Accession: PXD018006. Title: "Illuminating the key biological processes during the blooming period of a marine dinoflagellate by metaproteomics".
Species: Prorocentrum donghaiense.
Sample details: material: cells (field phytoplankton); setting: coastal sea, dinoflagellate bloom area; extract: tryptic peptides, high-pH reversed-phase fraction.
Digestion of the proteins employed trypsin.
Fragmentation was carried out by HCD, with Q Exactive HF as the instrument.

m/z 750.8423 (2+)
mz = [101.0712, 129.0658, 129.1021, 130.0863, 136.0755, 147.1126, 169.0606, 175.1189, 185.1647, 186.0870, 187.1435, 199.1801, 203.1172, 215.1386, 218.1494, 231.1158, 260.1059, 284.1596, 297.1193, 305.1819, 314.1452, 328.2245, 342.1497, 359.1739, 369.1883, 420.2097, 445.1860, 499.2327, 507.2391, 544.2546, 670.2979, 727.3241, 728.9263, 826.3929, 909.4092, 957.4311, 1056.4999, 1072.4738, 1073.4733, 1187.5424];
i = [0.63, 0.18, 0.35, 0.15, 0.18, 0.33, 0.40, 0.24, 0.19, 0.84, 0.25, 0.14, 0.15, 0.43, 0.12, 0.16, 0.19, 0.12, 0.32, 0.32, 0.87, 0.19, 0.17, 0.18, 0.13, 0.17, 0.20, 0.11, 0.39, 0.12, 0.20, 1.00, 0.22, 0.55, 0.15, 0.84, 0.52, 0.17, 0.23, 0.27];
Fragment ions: y1 at 147.1126, y2 at 218.1494, y3 at 305.1819, y4 at 420.2097, y5 at 507.2391, y6 at 670.2979, y7 at 727.3241, y8 at 826.3929, y9 at 957.4311, y10 at 1056.4999, y11 at 1187.5424, b2 at 186.0870, b3 at 314.1452, b4 at 445.1860, b5 at 544.2546, y1-H2O at 129.1021, y1-NH3 at 130.0863, b2-NH3 at 169.0606, b3-NH3 at 297.1193, int. MV at 231.1158, int. QM at 260.1059, int. QMV at 359.1739, immonium Q at 101.0712, immonium Y at 136.0755
Best candidate: GQQMVMVGYSDSAK
ID confidence: high
Mods: none
Formula: C62H101N17O22S2
Matched intensity: 75%
Bond coverage: 12 of 13
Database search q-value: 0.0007
From protein: phosphoenolpyruvate carboxylase (PCOR1329_LOCUS59042, A0ABN9VP32)
Protein positions: 622-635
Observed mass: 1499.670 Da
Residues whose order the peaks leave open: G1-Q2